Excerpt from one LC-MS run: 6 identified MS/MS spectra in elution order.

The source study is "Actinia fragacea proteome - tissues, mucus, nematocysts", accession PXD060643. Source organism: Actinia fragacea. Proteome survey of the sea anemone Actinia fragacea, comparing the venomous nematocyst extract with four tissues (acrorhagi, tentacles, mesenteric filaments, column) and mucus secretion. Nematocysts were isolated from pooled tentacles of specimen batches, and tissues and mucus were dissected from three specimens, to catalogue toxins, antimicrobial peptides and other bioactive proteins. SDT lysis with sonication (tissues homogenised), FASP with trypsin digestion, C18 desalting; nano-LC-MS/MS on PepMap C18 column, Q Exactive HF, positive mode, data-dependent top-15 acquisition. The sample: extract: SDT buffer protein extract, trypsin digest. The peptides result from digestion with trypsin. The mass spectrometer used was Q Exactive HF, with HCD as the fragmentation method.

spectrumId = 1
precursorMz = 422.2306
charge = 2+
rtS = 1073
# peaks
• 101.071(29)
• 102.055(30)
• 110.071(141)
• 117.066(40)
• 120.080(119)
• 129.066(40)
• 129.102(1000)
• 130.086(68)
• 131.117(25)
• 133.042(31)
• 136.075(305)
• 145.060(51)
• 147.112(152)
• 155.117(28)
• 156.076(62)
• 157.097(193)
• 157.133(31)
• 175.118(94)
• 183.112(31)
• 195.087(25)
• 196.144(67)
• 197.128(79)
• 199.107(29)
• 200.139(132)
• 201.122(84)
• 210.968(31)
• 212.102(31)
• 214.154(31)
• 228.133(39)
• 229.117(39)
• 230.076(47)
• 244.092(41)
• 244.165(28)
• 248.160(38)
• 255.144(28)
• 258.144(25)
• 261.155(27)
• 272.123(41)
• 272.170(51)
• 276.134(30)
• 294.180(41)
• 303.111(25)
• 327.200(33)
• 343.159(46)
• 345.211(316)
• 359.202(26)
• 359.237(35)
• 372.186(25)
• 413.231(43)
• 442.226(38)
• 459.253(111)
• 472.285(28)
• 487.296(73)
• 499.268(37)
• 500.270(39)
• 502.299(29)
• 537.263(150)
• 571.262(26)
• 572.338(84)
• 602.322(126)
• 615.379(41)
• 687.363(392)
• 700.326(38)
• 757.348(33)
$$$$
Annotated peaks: {"147.112": "y1+", "248.160": "y2+", "345.211": "y3+", "459.253": "y4+", "572.338": "y5+", "687.363": "y6+", "157.097": "b2+", "272.123": "b3+", "130.086": "y1-NH3+", "327.200": "y3-H2O+", "442.226": "y4-NH3+", "129.102": "a2+", "199.107": "int(PT)", "200.139": "int(IN-CO)", "201.122": "int(DI-CO)", "212.102": "int(NP)", "228.133": "int(IN)", "229.117": "int(DI)", "343.159": "int(DIN)"}
Possible sequences:
  GVDINPTK (confidence 0.99)
Calculated monoisotopic mass: 842.4498 Da
Cleavages seen: 6 of 7
Source protein: S-(hydroxymethyl)glutathione dehydrogenase (LOC116288230, A0A6P8HDZ0)
Order taken from the database: G1-V2

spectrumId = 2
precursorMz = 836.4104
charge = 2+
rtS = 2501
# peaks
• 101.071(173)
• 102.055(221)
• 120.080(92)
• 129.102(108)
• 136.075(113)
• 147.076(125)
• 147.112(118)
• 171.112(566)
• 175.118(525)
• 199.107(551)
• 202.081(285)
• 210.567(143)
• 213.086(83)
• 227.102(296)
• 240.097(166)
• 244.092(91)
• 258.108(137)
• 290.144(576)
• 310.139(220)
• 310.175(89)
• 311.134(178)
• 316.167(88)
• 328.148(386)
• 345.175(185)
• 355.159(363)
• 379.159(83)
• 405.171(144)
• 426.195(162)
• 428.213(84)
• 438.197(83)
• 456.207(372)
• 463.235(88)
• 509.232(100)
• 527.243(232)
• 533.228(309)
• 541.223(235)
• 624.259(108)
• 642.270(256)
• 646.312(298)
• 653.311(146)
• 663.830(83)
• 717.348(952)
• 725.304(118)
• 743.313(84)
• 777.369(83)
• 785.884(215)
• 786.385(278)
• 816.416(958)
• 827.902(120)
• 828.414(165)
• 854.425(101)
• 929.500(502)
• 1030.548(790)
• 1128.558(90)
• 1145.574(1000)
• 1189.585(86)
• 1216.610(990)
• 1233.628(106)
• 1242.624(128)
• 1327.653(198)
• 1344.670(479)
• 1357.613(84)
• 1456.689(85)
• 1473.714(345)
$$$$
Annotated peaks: {"175.118": "y1+", "290.144": "y2+", "405.171": "y3+", "533.228": "y4+", "646.312": "y5+", "717.348": "y6+", "816.416": "y7+", "929.500": "y8+", "1030.548": "y9+", "1145.574": "y10+", "1216.610": "y11+", "1344.670": "y12+", "1473.714": "y13+", "785.884": "y14++", "199.107": "b2+", "328.148": "b3+", "456.207": "b4+", "527.243": "b5+", "642.270": "b6+", "743.313": "b7+", "1327.653": "y12-NH3+", "663.830": "y12-H2O++", "1456.689": "y13-NH3+", "777.369": "y14-NH3++", "310.139": "b3-H2O+", "438.197": "b4-H2O+", "509.232": "b5-H2O+", "624.259": "b6-H2O+", "725.304": "b7-H2O+", "171.112": "a2+", "428.213": "a4+", "827.902": "parent-NH3++", "227.102": "int(PE)", "240.097": "int(EQ-H2O)", "244.092": "int(QD)", "258.108": "int(EQ)", "355.159": "int(PEQ)", "426.195": "int(PEQA)", "541.223": "int(PEQAD)", "101.071": "imm. Q", "102.055": "imm. E", "786.385": "y14++ iso1"}
Possible sequences:
  TPEQADTIVALQDDR (confidence 0.99)
Calculated monoisotopic mass: 1670.8111 Da
Cleavages seen: 14 of 14
Source protein: Myosin light chain 3, skeletal muscle isoform-like (LOC116306322, A0A6P8IYH4)
Order taken from the database: none

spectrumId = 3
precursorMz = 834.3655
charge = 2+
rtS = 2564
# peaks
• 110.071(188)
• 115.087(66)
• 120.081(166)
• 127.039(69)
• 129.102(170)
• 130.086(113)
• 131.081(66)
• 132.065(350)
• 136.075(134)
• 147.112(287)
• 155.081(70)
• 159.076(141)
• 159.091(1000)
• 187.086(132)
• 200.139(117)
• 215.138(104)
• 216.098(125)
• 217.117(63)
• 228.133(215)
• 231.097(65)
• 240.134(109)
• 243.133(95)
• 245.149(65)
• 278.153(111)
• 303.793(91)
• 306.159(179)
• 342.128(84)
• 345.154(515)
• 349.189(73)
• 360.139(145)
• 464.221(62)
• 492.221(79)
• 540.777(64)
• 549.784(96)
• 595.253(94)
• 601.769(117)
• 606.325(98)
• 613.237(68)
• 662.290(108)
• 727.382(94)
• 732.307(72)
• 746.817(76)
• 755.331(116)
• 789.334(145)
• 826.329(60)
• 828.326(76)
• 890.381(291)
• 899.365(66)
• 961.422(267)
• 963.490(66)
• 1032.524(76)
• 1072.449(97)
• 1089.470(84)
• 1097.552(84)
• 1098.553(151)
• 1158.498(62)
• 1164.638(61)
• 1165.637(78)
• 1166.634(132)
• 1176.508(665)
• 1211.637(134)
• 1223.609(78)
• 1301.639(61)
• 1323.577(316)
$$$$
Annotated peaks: {"147.112": "y1+", "278.153": "y2+", "349.189": "y3+", "595.253": "y5+", "732.307": "y6+", "789.334": "y7+", "890.381": "y8+", "961.422": "y9+", "1089.470": "y10+", "1176.508": "y11+", "1323.577": "y12+", "662.290": "y12++", "755.331": "y13++", "159.076": "b2+", "345.154": "b3+", "492.221": "b4+", "129.102": "y1-H2O+", "130.086": "y1-NH3+", "1072.449": "y10-NH3+", "1158.498": "y11-H2O+", "746.817": "y13-NH3++", "131.081": "a2+", "216.098": "int(SQ)", "110.071": "imm. H", "120.081": "imm. F", "159.091": "imm. W"}
Possible sequences:
  SAWFSQATGHMDAMK (confidence 0.99)
Calculated monoisotopic mass: 1666.7232 Da
Cleavages seen: 12 of 14
Source protein: Uncharacterized protein LOC116291996 (LOC116291996, A0A6P8HGW9)
Order taken from the database: S1-A2, M11-D12

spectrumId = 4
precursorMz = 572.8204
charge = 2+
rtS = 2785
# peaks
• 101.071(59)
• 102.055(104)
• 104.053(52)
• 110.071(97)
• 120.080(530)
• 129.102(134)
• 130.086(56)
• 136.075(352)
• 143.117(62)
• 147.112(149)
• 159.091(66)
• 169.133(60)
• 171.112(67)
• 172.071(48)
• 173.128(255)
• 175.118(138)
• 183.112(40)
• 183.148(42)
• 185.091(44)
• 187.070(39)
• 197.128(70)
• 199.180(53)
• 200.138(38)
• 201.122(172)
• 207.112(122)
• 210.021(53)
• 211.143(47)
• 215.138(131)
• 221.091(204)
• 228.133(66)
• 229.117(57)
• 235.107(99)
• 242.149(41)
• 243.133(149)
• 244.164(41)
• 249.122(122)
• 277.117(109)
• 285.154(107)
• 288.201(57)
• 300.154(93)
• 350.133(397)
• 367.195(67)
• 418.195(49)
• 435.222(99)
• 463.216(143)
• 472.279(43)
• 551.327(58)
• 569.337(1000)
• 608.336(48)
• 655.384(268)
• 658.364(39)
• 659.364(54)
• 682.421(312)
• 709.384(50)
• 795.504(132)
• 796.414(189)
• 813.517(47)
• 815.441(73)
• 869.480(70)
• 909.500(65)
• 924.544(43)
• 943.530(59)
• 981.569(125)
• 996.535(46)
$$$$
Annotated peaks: {"175.118": "y1+", "288.201": "y2+", "569.337": "y5+", "682.421": "y6+", "795.504": "y7+", "924.544": "y8+", "981.569": "y9+", "221.091": "b2+", "350.133": "b3+", "463.216": "b4+", "551.327": "y5-H2O+", "435.222": "a4+", "300.154": "int(GEI)", "102.055": "imm. E", "136.075": "imm. Y"}
Possible sequences:
  YGEIIPSPIR (confidence 0.99)
Calculated monoisotopic mass: 1143.6288 Da
Cleavages seen: 7 of 9
Source protein: Succinate-semialdehyde dehydrogenase (LOC116301406, A0A6P8IHX6)
Order taken from the database: P6-P8

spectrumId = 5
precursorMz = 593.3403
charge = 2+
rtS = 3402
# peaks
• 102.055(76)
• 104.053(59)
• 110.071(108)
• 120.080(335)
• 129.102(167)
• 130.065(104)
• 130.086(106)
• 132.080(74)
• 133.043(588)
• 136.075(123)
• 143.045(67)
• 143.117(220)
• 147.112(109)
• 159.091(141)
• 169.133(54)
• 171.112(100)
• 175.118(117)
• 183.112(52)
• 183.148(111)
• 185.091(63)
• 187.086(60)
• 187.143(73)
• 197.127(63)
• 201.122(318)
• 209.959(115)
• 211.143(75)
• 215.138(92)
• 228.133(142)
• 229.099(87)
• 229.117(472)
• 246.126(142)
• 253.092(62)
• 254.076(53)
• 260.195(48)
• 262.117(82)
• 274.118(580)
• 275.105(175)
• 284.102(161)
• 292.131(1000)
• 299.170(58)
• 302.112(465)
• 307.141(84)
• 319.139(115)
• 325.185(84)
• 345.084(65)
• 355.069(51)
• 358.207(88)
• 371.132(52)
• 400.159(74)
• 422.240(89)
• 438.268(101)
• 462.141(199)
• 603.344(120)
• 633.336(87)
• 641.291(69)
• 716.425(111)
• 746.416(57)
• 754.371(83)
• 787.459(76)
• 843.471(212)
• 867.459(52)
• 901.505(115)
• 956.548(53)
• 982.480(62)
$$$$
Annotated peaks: {"147.112": "y1+", "307.141": "y2+", "633.336": "y5+", "746.416": "y6+", "843.471": "y7+", "422.240": "y7++", "956.548": "y8+", "229.117": "b2+", "129.102": "y1-H2O+", "130.086": "y1-NH3+", "201.122": "a2+", "102.055": "imm. E", "133.043": "imm. C(cam)"}
Possible sequences:
  VELPLNLVC[+57.0215]K at M+1 (confidence 0.99)
Calculated monoisotopic mass: 1183.6635 Da
Cleavages seen: 6 of 9
Source protein: Protein PTHB1-like (LOC116290047, A0A6P8HB92)
Order taken from the database: V1-E2, N6-V8

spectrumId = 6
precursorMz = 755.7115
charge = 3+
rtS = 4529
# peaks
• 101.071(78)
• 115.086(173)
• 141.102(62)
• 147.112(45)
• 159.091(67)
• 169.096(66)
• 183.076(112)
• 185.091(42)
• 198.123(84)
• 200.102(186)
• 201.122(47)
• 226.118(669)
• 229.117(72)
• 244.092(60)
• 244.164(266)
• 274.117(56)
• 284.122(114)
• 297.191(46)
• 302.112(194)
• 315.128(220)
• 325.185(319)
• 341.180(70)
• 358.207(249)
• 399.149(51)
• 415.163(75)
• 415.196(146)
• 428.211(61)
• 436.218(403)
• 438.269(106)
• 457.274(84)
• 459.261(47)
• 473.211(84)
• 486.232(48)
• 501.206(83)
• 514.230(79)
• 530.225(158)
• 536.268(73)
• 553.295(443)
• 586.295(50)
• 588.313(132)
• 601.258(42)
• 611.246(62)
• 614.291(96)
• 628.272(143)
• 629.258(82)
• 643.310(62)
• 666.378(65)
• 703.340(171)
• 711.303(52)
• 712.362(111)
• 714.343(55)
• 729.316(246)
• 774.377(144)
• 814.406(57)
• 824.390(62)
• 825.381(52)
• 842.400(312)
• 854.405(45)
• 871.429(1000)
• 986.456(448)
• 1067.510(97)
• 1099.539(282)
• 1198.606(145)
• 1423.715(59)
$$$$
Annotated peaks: {"147.112": "y1+", "244.164": "y2+", "358.207": "y3+", "457.274": "y4+", "588.313": "y5+", "703.340": "y6+", "774.377": "y7+", "871.429": "y8+", "436.218": "y8++", "986.456": "y9+", "1099.539": "y10+", "1198.606": "y11+", "1423.715": "y13+", "712.362": "y13++", "200.102": "b2+", "315.128": "b3+", "501.206": "b4+", "614.291": "b5+", "729.316": "b6+", "842.400": "b7+", "1067.510": "b9+", "341.180": "y3-NH3+", "854.405": "y8-NH3+", "183.076": "b2-NH3+", "711.303": "b6-H2O+", "824.390": "b7-H2O+", "473.211": "a4+", "586.295": "a5+", "814.406": "a7+", "141.102": "int(PA-CO)", "169.096": "int(PA)", "198.123": "int(PQ-CO)", "201.122": "int(LD-CO)", "226.118": "int(PQ)", "229.117": "int(LD)", "244.092": "int(QD)", "274.117": "int(DW-CO)", "284.122": "int(DPA)", "302.112": "int(DW)", "325.185": "int(PQV)", "399.149": "int(DPAD)", "415.163": "int(PADM)", "415.196": "int(DWL)", "438.269": "int(IPQV)", "514.230": "int(PADMV)", "530.225": "int(DWLD)", "553.295": "int(PQVLD)", "628.272": "int(PADMVN)", "101.071": "imm. Q", "159.091": "imm. W"}
Possible sequences:
  AQDWLDIPQVLDPADMVNPK (confidence 0.99)
Calculated monoisotopic mass: 2264.1147 Da
Cleavages seen: 17 of 19
Source protein: Filamin-A-like (LOC116305872, A0A6P8IWE9)
Order taken from the database: A1-Q2, P8-Q9